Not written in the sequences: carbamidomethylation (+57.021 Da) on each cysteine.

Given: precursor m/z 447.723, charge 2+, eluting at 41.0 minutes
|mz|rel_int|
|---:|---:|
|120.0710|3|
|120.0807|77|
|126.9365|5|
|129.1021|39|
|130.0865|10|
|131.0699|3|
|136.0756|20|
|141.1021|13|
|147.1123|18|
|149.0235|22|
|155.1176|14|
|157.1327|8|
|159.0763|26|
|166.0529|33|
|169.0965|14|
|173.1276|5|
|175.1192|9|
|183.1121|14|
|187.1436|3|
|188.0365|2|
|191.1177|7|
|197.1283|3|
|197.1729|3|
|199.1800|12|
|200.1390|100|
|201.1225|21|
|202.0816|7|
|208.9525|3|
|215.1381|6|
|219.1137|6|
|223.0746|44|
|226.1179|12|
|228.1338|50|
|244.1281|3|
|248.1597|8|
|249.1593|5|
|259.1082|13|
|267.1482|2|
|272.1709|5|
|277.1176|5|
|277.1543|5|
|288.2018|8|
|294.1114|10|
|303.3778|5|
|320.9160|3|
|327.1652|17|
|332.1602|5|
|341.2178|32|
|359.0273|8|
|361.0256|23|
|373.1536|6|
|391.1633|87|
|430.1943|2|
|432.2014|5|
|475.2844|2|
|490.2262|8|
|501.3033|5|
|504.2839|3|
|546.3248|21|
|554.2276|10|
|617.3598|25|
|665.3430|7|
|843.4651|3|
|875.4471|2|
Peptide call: NILYPAGM(ox)
Confidence: 0.99
Theoretical neutral mass: 893.4317 Da | Cleavages seen: 6 of 7 | Specificity: one end was not made by the enzyme | Order taken from the database: N1-I2
Fragment annotation: 166.0529 -> y1; 223.0746 -> y2; 294.1114 -> y3; 391.1633 -> y4; 554.2276 -> y5; 228.1338 -> b2; 341.2178 -> b3; 504.2839 -> b4; 159.0763 -> y2-CH4SO; 327.1652 -> y4-CH4SO; 373.1536 -> y4-H2O; 490.2262 -> y5-CH4SO; 200.1390 -> a2; 141.1021 -> int. PA-CO; 169.0965 -> int. PA; 226.1179 -> int. PAG; 249.1593 -> int. LY-CO; 277.1543 -> int. LY; 332.1602 -> int. YPA; 136.0756 -> imm Y

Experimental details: For digestion, trypsin was used. Fragmentation used: HCD.